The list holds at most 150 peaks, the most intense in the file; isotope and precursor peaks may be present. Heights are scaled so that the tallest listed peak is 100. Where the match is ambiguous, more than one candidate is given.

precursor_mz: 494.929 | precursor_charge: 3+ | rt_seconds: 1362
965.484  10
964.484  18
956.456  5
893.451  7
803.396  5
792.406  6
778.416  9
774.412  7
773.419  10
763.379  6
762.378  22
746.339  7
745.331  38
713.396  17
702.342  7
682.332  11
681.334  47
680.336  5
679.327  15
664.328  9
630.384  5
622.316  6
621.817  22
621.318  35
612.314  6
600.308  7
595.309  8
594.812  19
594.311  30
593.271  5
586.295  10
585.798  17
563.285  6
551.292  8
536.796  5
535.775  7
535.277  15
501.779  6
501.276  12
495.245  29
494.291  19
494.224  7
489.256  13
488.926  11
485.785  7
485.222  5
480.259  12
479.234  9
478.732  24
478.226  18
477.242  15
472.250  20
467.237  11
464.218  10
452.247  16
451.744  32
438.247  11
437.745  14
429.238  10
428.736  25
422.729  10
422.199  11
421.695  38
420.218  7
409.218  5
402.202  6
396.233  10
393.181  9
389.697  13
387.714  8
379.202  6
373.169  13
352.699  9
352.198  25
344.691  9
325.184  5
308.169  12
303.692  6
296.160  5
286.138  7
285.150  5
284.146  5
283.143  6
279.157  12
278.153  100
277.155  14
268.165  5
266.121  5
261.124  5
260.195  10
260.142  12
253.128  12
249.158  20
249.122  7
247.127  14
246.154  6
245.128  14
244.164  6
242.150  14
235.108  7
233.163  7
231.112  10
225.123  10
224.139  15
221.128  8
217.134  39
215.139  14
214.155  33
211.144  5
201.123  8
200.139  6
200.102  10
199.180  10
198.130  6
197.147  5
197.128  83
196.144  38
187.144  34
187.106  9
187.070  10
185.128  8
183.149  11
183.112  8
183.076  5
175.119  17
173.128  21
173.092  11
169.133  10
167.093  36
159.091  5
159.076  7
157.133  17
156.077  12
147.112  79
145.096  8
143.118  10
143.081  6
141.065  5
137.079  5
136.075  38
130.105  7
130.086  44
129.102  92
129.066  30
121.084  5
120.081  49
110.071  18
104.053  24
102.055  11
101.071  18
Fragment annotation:
- 147.11: y1
- 278.15: y2
- 393.18: y3
- 464.22: y4
- 563.29: y5
- 762.38: y7
- 956.46: y8
- 478.73: y8^2+
- 535.28: y9^2+
- 585.80: y10^2+
- 621.32: y11^2+
- 242.15: b2
- 129.10: y1-H2O
- 130.09: y1-NH3
- 260.14: y2-H2O
- 261.12: y2-NH3
- 612.31: y11-H2O^2+
- 224.14: b2-H2O
- 225.12: b2-NH3
- 296.16: b3-NH3
- 352.20: b6-H2O^2+
- 774.41: b7-H2O
- 387.71: b7-H2O^2+
- 451.74: b8-H2O^2+
- 501.28: b9-H2O^2+
- 536.80: b10-H2O^2+
- 594.31: b11-H2O^2+
- 101.07: a1
- 214.16: a2
- 488.93: precursor-H2O^3+
- 489.26: precursor-NH3^3+
- 286.14: int VAD
- 409.22: int TLH[Carbamidomethyl]
- 480.26: int ATLH[Carbamidomethyl]
- 104.05: immonium M
- 110.07: immonium H
- 130.11: y1-H2O 13C
- 279.16: y2 13C
- 352.70: b6-H2O^2+ 13C
- 452.25: b8-H2O^2+ 13C
- 479.23: y8^2+ 13C
- 501.78: b9-H2O^2+ 13C
- 535.78: y9^2+ 13C
- 586.30: y10^2+ 13C
- 594.81: b11-H2O^2+ 13C
- 595.31: b11-H2O^2+ 13C2
- 621.82: y11^2+ 13C
- 622.32: y11^2+ 13C2
- 763.38: y7 13C
Possible peptides:
* QIATLH[Carbamidomethyl]AQVADMK (0.90)
Modified residues: carbamidomethylation on H6
Calculated monoisotopic mass: 1481.7660 Da
Cleavages seen: 10 of 12
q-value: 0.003
Protein: Myosin-9 (MYH9, P35579)
Residues: 1358-1370
Protein's organism: Homo sapiens
Stretches of unproven order: Q1-I2, A7-Q8

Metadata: Origin (species): Homo sapiens. Experimental condition: strain: HEK293T; material: cell lysate; extract: anti-FLAG immunoprecipitate, 3×FLAG peptide eluate; time: 48 h after transfection. Protein cleavage by trypsin. Spectra from Q Exactive HF, fragmentation method HCD.